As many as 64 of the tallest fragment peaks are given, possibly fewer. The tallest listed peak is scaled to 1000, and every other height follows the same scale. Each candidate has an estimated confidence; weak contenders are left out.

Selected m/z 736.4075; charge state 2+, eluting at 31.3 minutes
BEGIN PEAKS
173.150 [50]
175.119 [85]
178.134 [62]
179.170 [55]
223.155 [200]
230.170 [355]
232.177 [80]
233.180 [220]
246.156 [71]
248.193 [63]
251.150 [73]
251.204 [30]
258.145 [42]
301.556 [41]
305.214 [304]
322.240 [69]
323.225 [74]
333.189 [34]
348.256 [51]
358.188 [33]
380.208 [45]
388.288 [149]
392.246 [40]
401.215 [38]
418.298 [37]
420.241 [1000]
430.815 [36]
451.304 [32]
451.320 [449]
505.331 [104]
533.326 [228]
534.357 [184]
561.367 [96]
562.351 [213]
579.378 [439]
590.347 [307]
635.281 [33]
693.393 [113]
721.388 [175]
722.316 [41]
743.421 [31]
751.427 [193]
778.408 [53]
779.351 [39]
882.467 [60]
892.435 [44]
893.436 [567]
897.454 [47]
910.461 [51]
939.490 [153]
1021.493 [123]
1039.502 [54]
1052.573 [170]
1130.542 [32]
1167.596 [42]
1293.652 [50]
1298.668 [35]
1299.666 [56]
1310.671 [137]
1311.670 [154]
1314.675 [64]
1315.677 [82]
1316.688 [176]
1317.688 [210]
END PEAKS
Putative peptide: (tmtpro)-DLGMGDQK(tmtpro) (99%)
Theoretical neutral mass: 1470.7998 Da
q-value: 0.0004
Neutral mass: 1470.800 Da
Labelled peaks:
305.214 → tag ion
392.246 → a1
420.241 → b1
451.320 → y1
505.331 → a2
533.326 → b2
561.367 → y2-H2O
562.351 → a3
579.378 → y2
590.347 → b3
693.393 → a4
721.388 → b4
751.427 → y4
778.408 → b5
882.467 → y5
893.436 → b6
939.490 → y6
1021.493 → b7
1052.573 → y7

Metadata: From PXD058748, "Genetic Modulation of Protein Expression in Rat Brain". Sample: Rattus norvegicus. Sample details: material: whole brain. The enzyme used for digestion was trypsin. Acquisition: HCD on Orbitrap Fusion.